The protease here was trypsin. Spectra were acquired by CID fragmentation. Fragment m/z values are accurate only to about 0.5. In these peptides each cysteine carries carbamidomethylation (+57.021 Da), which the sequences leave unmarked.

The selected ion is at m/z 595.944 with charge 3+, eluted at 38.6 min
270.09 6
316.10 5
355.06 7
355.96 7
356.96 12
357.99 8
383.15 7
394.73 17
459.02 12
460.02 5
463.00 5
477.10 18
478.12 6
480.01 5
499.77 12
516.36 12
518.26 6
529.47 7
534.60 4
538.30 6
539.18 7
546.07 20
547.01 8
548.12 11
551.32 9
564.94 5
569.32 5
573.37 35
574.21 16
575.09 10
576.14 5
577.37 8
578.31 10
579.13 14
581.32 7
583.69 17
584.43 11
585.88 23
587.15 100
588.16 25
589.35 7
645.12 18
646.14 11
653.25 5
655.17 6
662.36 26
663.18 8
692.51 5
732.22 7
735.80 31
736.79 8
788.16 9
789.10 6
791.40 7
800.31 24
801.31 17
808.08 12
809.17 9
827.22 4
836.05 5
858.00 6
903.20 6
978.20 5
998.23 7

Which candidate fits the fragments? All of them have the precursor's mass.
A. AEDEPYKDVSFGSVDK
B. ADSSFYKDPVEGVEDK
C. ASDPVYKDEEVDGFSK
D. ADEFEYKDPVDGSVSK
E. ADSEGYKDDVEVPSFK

Result: D, ADEFEYKDPVDGSVSK. Ion types: b and y; matched: 4 for A, 3 for B, 2 for C, 15 for D and 8 for E.

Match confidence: firm
Matched peaks: 477.10 y(5), 394.73 y(8)(2+), 516.36 y(10)(2+), 662.36 y(12)(2+), 735.80 y(13)(2+), 800.31 y(14)(2+), 858.00 y(15)(2+), 316.10 b(3), 499.77 b(8)(2+), 548.12 b(9)(2+), 478.12 y(5)+i